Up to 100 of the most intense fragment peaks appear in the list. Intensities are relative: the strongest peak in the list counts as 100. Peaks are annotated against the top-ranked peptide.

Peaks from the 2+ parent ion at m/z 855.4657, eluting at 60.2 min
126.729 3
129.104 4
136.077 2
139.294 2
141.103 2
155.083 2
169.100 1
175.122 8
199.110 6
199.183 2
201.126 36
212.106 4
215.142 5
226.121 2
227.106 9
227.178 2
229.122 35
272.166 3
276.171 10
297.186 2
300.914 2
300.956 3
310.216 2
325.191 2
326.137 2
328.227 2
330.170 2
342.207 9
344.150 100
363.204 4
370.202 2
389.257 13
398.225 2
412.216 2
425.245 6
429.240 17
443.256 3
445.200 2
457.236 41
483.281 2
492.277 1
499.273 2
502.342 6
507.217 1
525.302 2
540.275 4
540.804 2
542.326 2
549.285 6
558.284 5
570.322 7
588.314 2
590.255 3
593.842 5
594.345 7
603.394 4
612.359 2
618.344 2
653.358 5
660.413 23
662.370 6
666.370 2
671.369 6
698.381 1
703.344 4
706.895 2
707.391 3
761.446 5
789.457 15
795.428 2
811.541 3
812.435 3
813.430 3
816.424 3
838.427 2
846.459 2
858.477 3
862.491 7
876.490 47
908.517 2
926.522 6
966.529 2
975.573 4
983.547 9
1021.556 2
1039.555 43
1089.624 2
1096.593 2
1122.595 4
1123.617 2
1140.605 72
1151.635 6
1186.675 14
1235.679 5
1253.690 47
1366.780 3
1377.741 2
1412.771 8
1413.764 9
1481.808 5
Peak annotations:
- 136.08: imm. Y
- 175.12: y(1)+
- 199.18: int. IL-CO
- 201.13: a(2)+
- 215.14: int. LT
- 227.18: int. IL
- 229.12: b(2)+
- 272.17: int. GTI
- 276.17: y(2)+
- 310.22: int. ILT-H2O
- 326.14: b(3)-H2O+
- 328.23: int. ILT
- 342.21: int. IDI
- 344.15: b(3)+
- 389.26: y(3)+
- 429.24: a(4)+
- 443.26: int. DILT
- 457.24: b(4)+
- 502.34: y(4)+
- 542.33: a(5)+
- 570.32: b(5)+
- 603.39: y(5)+
- 618.34: y(11)-H2O++
- 653.36: b(6)-H2O+
- 660.41: y(6)+
- 671.37: b(6)+
- 789.46: y(7)+
- 816.42: b(7)-H2O+
- 846.46: precursor-H2O++
- 858.48: y(8)-H2O+
- 876.49: y(8)+
- 1039.56: y(9)+
- 1122.60: y(10)-H2O+
- 1140.61: y(10)+
- 1235.68: y(11)-H2O+
- 1253.69: y(11)+
- 1366.78: y(12)+
- 1481.81: y(13)+
Best match: DIDILTYSEGTILTR
How sure: confident
Modified residues: none; Molecular formula: C75H124N18O27; Precursor mass error: +16.7 ppm; Explained intensity: 73%; Cleavages seen: 13 of 14; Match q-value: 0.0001; Protein match: Cof-type HAD-IIB family hydrolase (BTBSAS_40133, A0A291KEW8); Organism: Brochothrix thermosphacta; Precursor neutral mass: 1708.917 Da; Residues whose order the peaks leave open: D1-I2
Likely co-fragmented peptide: FLHTLSNLGPAPEPNLTVLWSTR [z=3] - y(3)+ 363.20, b(3)+ 398.23, b(4)+ 499.27, y(4)+ 549.29, b(5)+ 612.36, y(5)+ 662.37, y(6)+ 761.45, y(7)+ 862.49, b(8)+ 926.52, y(8)+ 975.57, b(9)+ 983.55, y(9)+ 1089.62, b(11)+ 1151.64, y(10)+ 1186.68, b(13)+ 1377.74, y(12)+ 1412.77

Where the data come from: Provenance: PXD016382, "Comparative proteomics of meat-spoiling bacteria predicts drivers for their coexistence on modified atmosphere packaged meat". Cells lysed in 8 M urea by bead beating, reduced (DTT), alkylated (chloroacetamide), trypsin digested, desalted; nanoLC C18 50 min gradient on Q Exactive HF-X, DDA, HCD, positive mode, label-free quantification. Recorded for this sample: material: bacterial cells; medium: meat simulation medium; time: exponential growth phase. Protease used: trypsin. MS/MS on Q Exactive HF-X, fragmentation by HCD.